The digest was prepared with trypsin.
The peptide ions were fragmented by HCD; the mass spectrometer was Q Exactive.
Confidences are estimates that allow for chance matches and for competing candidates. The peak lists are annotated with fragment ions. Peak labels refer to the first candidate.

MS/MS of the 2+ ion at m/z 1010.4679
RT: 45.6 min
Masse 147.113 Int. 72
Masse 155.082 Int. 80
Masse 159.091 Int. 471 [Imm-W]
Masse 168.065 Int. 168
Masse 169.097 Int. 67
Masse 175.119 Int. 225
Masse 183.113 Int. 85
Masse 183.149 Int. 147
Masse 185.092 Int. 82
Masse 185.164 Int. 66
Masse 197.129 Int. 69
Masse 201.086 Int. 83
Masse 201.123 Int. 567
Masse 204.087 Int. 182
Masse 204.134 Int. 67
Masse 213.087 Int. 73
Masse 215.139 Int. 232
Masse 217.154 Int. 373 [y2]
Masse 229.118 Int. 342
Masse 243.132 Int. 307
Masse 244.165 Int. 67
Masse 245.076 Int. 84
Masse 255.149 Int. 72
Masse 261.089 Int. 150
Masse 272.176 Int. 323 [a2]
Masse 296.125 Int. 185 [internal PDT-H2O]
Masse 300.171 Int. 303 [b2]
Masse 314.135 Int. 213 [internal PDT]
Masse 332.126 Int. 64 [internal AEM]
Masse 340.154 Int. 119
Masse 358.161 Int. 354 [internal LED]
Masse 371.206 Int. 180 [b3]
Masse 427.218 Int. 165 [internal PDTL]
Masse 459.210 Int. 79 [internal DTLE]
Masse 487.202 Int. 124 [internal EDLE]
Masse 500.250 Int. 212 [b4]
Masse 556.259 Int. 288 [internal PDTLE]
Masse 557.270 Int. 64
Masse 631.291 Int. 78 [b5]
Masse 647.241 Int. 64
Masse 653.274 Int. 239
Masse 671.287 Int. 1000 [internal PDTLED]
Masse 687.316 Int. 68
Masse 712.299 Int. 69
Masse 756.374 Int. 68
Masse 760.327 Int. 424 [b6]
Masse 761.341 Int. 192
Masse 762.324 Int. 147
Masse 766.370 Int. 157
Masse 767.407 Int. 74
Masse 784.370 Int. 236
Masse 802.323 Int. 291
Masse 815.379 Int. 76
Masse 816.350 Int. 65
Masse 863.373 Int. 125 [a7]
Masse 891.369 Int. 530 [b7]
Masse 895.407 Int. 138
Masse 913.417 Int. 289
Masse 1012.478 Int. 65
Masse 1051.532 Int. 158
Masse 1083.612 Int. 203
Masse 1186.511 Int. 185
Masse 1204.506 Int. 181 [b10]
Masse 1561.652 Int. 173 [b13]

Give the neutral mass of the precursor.
Mass (neutral) 2018.921 Da, computed as (m/z − 1.00728) × 2.

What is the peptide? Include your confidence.
WLAEMEMPDTLEDLEVV (99%)

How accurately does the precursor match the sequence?
The error is -0.2 ppm relative to the theoretical m/z of 1010.4681.

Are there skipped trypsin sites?
None present.